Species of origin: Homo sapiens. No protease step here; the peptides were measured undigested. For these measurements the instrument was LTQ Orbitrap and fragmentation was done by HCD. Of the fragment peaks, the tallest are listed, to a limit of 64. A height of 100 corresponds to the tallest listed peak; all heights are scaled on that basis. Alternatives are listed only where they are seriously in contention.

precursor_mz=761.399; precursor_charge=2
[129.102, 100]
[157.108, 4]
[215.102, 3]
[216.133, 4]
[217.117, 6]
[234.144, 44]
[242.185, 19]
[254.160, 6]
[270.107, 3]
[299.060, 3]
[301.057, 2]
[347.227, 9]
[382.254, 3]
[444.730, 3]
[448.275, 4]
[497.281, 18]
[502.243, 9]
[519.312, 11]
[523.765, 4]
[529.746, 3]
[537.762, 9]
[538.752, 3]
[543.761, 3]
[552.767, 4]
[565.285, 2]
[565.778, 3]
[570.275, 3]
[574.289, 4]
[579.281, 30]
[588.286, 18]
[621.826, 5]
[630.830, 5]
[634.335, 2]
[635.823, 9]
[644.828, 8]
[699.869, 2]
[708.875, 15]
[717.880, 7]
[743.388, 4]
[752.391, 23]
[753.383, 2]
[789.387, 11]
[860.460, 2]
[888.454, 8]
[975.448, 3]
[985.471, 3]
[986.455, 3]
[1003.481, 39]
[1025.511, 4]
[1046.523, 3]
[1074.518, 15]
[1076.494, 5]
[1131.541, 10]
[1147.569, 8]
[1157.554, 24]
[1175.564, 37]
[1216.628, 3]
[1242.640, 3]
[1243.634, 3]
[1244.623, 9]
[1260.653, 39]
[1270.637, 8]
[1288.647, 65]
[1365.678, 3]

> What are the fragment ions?
234.144: y2 +KS; 347.227: y3 +L; 448.275: y4 +T; 519.312: y5 +A; 634.335: y6 +D; 1025.511: y9 +YEV; 1365.678: y12 +PKD; 254.160: b2 +RP; 382.254: b3 +K; 497.281: b4 +D; 789.387: b6 +YE; 888.454: b7 +V; 444.730: b7^2+; 1003.481: b8 +D; 502.243: b8^2+; 1074.518: b9 +A; 537.762: b9^2+; 1175.564: b10 +T; 588.286: b10^2+; 1288.647: b11 +L; 644.828: b11^2+; 708.875: b12^2+ +K; 216.133: y2-H2O; 217.117: y2-NH3; 985.471: b8-H2O; 986.455: b8-NH3; 1157.554: b10-H2O; 579.281: b10-H2O^2+; 1270.637: b11-H2O; 635.823: b11-H2O^2+; 699.869: b12-H2O^2+; 860.460: a7; 1046.523: a9; 1147.569: a10; 1260.653: a11; 752.391: parent-H2O^2+; 215.102: int(VD); 242.185: int(LK)

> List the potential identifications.
- RPKDYEVDATLKS, 0.99

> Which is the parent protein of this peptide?
Collagen alpha-2(I) chain (COL1A2, P08123), residues 1129 to 1141.

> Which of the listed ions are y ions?
y2, y3, y4, y5, y6, y9 and y12.